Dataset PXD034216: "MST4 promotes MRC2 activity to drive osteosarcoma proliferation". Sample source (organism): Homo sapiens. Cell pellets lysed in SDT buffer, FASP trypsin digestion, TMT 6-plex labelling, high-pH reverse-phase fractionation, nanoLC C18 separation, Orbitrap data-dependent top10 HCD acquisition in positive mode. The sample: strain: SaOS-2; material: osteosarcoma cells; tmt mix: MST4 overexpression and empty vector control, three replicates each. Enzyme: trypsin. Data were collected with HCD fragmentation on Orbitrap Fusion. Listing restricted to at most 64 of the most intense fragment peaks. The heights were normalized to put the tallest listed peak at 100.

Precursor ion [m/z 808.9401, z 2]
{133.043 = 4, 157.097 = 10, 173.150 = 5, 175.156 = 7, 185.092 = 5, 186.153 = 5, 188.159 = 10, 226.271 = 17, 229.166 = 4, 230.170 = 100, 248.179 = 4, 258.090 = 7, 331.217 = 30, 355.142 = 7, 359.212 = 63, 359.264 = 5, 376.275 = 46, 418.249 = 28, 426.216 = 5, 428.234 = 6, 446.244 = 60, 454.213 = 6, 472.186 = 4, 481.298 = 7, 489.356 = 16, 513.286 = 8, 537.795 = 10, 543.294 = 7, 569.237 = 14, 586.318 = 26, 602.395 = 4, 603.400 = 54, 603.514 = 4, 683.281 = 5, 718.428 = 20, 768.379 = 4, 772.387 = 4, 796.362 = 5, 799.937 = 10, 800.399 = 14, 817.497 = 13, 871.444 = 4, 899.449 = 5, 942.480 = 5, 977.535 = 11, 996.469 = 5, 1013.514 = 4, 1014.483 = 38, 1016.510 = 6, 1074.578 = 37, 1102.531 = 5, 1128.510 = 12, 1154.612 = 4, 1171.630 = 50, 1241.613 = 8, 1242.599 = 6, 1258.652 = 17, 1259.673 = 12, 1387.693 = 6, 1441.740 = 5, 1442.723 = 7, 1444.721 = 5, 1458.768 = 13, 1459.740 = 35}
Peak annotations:
imm(C(cam)): 133.04
internal-SP-CO: 157.10
internal-SP: 185.09
whole tag: 230.17
internal-PC(cam): 258.09
a1: 331.22
internal-PPC(cam): 355.14
b1: 359.21
y1: 376.28
a2: 418.25
b2-H2O: 428.23
b2: 446.24
internal-PPC(cam)V: 454.21
internal-PC(cam)VD: 472.19
y2: 489.36
y7^2: 537.80
b3: 543.29
internal-PPC(cam)VD: 569.24
y8^2: 586.32
y3: 603.40
internal-PPC(cam)VDN: 683.28
y4: 718.43
p-H2O^2: 799.94
y5: 817.50
b6: 899.45
y6: 977.54
b7-H2O: 996.47
b7: 1014.48
y7: 1074.58
b8: 1128.51
y8-NH3: 1154.61
y8: 1171.63
b9: 1241.61
y9: 1258.65
Ranked matches:
1) (tmt)-ESPPC(cam)VDNLK(tmt) - 99%
Modifications: a TMT 6/10/11-plex tag on the N-terminus, carbamidomethylation on C5 and a TMT 6/10/11-plex tag on K10
Formula: C64[13C]8H119N15[15N]2O22S
Theoretical neutral mass: 1615.8645 Da
Intensity explained: 76%
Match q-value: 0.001
From protein: Calcium uptake protein 1, mitochondrial (MICU1, Q9BPX6)
Protein positions: 58-67
Protein's organism: Homo sapiens
Peptide ends: one end was not made by the enzyme